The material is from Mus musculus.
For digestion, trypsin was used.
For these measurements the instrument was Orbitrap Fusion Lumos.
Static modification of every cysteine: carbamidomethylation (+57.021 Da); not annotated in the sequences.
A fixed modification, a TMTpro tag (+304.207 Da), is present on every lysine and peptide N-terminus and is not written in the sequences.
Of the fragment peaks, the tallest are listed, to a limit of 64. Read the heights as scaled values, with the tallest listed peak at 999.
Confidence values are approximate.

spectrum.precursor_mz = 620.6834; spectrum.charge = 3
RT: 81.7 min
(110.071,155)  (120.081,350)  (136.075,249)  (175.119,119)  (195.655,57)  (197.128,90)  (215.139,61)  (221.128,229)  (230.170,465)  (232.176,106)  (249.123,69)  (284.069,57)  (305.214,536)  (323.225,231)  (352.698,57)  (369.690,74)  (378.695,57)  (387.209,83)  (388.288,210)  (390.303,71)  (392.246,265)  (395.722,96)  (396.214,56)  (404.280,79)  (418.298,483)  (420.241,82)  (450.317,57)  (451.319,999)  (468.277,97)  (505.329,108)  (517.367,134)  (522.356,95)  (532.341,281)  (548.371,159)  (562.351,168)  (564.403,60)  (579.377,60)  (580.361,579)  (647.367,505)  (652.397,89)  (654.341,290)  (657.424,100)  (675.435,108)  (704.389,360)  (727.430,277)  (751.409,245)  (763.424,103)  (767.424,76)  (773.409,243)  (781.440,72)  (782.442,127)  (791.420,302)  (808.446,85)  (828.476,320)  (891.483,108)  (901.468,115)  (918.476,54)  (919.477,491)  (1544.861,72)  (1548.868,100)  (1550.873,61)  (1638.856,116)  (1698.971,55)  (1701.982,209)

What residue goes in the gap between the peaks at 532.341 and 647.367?
The gap comes to 115.026. The residue that fits is aspartate (D), residue mass 115.027.

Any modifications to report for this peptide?
No modifications to list.

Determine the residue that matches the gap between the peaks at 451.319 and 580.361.
Measured gap 129.042 versus residue mass 129.043: a match to glutamate (E).

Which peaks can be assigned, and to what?
451.319  y1
580.361  y2
727.430  y3
828.476  y4
418.298  b1
532.341  b2
647.367  b3
704.389  b4
791.420  b5
919.477  b6
562.351  y2-H2O
773.409  b5-H2O
901.468  b6-H2O
390.303  a1
763.424  a5
891.483  a6
197.128  internal IT-H2O
215.139  internal IT
221.128  internal TF-CO
249.123  internal TF
120.081  immonium F
305.214  whole tag

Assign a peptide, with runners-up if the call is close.
LNDGSQITFEK
Confidence: confident
Runners-up: none close

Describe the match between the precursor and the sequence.
Calculation gives m/z 620.6835, hence an error of -0.1 ppm.

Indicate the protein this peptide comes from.
Apoptosis-inducing factor 1, mitochondrial (Aifm1, Q9Z0X1), residues 244 to 254.

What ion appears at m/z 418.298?
The m/z 418.298 peak is b1, meaning the first residue (L), charge 1+.

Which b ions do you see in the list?
b1, b2, b3, b4, b5 and b6.